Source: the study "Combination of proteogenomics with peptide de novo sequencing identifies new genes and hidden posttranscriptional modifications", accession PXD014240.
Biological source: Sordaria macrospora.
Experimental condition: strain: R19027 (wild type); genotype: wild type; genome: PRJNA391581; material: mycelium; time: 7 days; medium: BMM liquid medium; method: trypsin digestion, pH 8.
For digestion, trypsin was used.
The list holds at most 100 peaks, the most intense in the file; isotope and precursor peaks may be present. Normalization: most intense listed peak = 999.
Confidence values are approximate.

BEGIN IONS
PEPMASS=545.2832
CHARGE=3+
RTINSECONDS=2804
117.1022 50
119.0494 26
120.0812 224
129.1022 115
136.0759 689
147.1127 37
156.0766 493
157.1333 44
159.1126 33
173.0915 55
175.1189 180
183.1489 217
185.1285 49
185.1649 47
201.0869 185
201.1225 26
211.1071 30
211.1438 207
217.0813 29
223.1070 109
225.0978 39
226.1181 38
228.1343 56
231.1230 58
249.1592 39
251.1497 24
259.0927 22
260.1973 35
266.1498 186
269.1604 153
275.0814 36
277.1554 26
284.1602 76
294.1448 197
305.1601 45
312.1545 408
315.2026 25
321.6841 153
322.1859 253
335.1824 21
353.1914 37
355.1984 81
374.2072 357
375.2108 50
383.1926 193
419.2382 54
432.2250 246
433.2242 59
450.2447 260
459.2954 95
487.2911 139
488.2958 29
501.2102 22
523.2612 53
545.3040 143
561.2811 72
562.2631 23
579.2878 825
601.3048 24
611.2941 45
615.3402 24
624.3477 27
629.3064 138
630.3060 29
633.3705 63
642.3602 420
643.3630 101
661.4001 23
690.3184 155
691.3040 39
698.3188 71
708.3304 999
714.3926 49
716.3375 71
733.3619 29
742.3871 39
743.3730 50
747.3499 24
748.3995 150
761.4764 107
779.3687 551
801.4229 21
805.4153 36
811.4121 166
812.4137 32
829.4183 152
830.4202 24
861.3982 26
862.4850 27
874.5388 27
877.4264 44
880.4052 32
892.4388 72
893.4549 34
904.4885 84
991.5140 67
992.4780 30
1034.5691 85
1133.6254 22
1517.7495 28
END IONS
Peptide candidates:
1. KHSEFISYPIYLH	almost certain
PTMs: none
Elemental formula: C79H112N18O20
Monoisotopic mass: 1632.8300 Da
Precursor mass error: -1.4 ppm
Backbone bonds with an ion: 8 of 12
Source protein: Histidine kinase/HSP90-like ATPase domain-containing protein (SMACR_04445, A0A8S8ZWW4)
Protein's organism: Sordaria macrospora
Stretches of unproven order: K1-S3, E4-F5, P9-I10
Peak labels:
| m/z | ion |
|---|---|
| 120.0812 | imm(F) |
| 136.0759 | imm(Y) |
| 156.0766 | y1 |
| 251.1497 | y2-H2O |
| 269.1604 | y2 |
| 321.6841 | y5^2+ |
| 335.1824 | b3-H2O |
| 353.1914 | b3 |
| 374.2072 | internal YPI |
| 375.2108 | internal YPI isotope |
| 432.2250 | y3 |
| 433.2242 | y3 isotope |
| 487.2911 | internal PIYL |
| 488.2958 | internal PIYL isotope |
| 501.2102 | internal HSEF |
| 601.3048 | a5 |
| 611.2941 | b5-H2O |
| 629.3064 | b5 |
| 630.3060 | b5 isotope |
| 642.3602 | y5 |
| 643.3630 | y5 isotope |
| 714.3926 | a6 |
| 742.3871 | b6 |
| 801.4229 | a7 |
| 805.4153 | y6 |
| 811.4121 | b7-H2O |
| 812.4137 | b7-H2O isotope |
| 829.4183 | b7 |
| 830.4202 | b7 isotope |
| 892.4388 | y7 |
| 992.4780 | b8 |